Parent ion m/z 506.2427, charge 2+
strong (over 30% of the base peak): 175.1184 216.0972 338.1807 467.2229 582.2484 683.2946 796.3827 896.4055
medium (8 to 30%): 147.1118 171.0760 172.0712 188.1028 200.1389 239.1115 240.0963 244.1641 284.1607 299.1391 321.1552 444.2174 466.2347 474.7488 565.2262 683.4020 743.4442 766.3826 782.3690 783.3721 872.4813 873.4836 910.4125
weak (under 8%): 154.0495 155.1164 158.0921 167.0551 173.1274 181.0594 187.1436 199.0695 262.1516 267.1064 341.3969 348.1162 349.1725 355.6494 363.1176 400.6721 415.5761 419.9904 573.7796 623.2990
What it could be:
1. TNITDEYR (very strong)
PTMs: none | Calculated monoisotopic mass: 1010.4669 Da | Precursor error: +3.9 ppm | Bond coverage: 6 of 7 | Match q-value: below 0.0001 | Protein match: Poxvirus G6 (Bd3605, Q6MHE4) | Location: 411-418 | Measured neutral mass: 1010.471 Da | Order not fixed by the main ion series: T1-N2
Annotation:
175.1184 y1 +R
338.1807 y2 +Y
467.2229 y3 +E
582.2484 y4 +D
683.2946 y5 +T
796.3827 y6 +I
216.0972 b2 +TN
158.0921 y1-NH3
321.1552 y2-NH3
565.2262 y4-NH3
199.0695 b2-NH3
188.1028 a2

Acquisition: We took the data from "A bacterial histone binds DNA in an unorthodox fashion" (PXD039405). The study tests whether the histone-fold protein Bd0055 is an abundant chromatin component in the predatory bacterium Bdellovibrio bacteriovorus. Label-free proteomics was done on whole cell extracts of attack-phase cells and on sucrose-gradient fractions (soluble top fraction versus nucleoid fraction) to measure protein abundance and nucleoid enrichment. This deposit holds whole cell extract runs and top-fraction runs, each in duplicate. The protease used was trypsin. The spectra were recorded with HCD fragmentation.